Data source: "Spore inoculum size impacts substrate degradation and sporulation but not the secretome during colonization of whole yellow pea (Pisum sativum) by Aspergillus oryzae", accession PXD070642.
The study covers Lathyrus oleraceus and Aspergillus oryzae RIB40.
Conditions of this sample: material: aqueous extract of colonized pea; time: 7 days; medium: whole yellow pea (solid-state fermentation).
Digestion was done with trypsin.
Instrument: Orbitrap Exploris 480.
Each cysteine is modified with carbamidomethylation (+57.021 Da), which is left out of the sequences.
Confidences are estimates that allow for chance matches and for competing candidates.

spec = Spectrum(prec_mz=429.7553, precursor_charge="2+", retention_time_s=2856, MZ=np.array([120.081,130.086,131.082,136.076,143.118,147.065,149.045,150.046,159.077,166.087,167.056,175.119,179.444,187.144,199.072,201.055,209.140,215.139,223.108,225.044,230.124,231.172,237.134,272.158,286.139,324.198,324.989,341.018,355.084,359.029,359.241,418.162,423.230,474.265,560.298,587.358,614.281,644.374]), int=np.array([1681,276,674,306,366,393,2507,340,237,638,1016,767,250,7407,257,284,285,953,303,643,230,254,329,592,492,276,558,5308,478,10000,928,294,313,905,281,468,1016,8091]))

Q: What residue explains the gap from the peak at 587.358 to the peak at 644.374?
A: The residue matching the gap of 57.016 is glycine (G), residue mass 57.021.

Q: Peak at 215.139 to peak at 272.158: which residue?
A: The match is glycine (G): gap 57.019, residue mass 57.021.

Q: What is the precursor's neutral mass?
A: In daltons, 857.496, from (m/z − 1.00728) × 2.

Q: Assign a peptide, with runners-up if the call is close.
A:
#1 TLGIDIAR | 0.99

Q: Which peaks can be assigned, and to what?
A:
- y1, 175.12
- a2, 187.14
- b2, 215.14
- b3, 272.16
- GID internal, 286.14
- y3, 359.24
- y4, 474.27
- y5, 587.36
- y6, 644.37